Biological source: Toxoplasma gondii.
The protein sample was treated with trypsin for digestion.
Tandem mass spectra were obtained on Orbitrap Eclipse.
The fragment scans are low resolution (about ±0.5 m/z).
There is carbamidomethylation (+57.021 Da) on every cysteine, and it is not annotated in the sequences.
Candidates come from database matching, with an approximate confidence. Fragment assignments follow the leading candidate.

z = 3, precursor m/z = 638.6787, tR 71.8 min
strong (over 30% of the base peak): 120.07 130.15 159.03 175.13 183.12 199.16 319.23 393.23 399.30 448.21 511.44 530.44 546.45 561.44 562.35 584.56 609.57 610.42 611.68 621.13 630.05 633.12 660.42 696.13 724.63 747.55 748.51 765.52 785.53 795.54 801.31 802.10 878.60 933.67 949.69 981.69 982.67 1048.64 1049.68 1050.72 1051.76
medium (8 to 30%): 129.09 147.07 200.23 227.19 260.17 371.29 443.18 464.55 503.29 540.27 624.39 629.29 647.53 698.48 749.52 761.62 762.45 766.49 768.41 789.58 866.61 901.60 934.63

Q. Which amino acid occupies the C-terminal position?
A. Arginine (R)

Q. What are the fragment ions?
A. 175.13: y1 +R, 319.23: y3 +GS, 448.21: y4 +E, 561.44: y5 +L, 660.42: y6 +V, 747.55: y7 +S, 933.67: y8 +W, 1048.64: y9 +D, 624.39: y12++ +GAA, 511.44: b4, 795.54: b8, 866.61: b9 +A, 981.69: b10 +D, 584.56: b11++ +W, 789.58: b15-H2O++, 129.09: a1, 633.12: p-H2O+++, 159.03: immonium W, 562.35: y5 13C, 748.51: y7 13C, 934.63: y8 13C, 982.67: b10 13C

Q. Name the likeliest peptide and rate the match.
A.
1. RQILVGGAADWSVLEGSR - 99%